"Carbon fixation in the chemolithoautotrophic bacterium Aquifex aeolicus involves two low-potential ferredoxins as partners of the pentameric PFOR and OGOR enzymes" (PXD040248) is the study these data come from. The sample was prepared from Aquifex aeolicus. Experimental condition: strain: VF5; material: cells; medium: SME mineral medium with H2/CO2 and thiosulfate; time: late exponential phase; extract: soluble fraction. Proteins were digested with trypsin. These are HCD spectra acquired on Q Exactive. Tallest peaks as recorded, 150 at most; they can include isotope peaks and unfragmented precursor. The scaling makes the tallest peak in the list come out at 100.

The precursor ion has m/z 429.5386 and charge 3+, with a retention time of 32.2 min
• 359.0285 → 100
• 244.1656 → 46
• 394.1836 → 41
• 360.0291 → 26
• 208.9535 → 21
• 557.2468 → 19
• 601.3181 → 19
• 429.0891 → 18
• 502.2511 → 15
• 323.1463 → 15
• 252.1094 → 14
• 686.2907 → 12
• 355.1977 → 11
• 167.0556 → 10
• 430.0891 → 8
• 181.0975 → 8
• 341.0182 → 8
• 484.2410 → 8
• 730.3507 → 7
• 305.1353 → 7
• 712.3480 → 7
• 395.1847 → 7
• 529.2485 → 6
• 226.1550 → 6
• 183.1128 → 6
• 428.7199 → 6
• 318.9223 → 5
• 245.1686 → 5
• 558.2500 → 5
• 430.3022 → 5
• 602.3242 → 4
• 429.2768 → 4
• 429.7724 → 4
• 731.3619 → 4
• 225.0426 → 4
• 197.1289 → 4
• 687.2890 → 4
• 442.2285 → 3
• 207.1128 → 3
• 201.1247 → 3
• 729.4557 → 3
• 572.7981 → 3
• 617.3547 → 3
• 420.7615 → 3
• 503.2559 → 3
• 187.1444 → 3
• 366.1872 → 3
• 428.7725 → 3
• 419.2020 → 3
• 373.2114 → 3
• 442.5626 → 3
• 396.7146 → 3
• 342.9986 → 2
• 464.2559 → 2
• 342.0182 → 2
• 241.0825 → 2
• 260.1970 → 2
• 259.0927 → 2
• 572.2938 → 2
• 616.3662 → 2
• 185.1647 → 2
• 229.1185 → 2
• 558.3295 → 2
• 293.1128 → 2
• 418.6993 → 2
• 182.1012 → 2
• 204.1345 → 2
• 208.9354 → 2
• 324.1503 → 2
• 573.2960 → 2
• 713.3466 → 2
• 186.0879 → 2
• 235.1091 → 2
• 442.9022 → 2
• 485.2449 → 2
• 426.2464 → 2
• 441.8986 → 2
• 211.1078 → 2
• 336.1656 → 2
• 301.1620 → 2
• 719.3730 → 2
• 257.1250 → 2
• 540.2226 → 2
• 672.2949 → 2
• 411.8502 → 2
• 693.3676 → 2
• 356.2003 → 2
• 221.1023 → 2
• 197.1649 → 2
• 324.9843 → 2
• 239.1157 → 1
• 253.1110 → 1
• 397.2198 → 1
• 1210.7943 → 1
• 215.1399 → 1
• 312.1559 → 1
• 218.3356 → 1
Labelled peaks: 244.17 = y_2+, 373.21 = y_3+, 502.25 = y_4+, 601.32 = y_5+, 301.16 = y_5++, 252.11 = b_2+, 323.15 = b_3+, 394.18 = b_4+, 557.25 = b_5+, 686.29 = b_6+, 226.16 = y_2-H2O+, 355.20 = y_3-H2O+, 484.24 = y_4-H2O+, 712.35 = y_6-H2O+, 305.14 = b_3-H2O+, 540.22 = b_5-NH3+, 366.19 = a_4+, 529.25 = a_5+, 186.09 = int NA, 201.12 = int EV-CO, 207.11 = int AY-CO, 211.11 = int EV-H2O, 229.12 = int EV, 235.11 = int AY, 241.08 = int EE-H2O, 257.13 = int NAA, 259.09 = int EE, 293.11 = int YE, 245.17 = y_2+ 13C, 253.11 = b_2+ 13C, 324.15 = b_3+ 13C, 356.20 = y_3-H2O+ 13C, 395.18 = b_4+ 13C, 485.24 = y_4-H2O+ 13C, 503.26 = y_4+ 13C, 558.25 = b_5+ 13C, 602.32 = y_5+ 13C, 687.29 = b_6+ 13C, 713.35 = y_6-H2O+ 13C
Putative peptide: HNAAYEVEEPK
Est. probability: 99%
Could also be: none found
PTMs: none; Chemical formula: C56H83N15O20; Monoisotopic mass: 1285.5939 Da; Error: +0.1 ppm; Matched intensity: 47%; Backbone bonds with an ion: 8 of 10; Observed mass: 1285.594 Da; Order not shown by the fragments: H1-N2, P10-K11